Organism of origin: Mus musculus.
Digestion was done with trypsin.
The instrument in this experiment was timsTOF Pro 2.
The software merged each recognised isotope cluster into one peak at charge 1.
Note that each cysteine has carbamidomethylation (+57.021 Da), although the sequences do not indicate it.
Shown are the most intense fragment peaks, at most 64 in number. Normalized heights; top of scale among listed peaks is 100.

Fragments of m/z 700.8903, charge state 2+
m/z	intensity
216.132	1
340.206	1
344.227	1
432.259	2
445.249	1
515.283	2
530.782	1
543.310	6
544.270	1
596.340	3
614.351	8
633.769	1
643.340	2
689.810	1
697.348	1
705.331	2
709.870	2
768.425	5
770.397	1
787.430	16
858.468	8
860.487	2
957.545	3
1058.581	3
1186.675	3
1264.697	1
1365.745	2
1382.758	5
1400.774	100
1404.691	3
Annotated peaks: {"y_8": 787.430, "b_2 +KS": 216.132, "b_6": 614.351, "y_8-NH3": 770.397, "b_6-H2O": 596.340, "parent": 1400.774}
Best hit: KSPSTINPGTLASK (0.60)
Precursor neutral mass: 1399.766 Da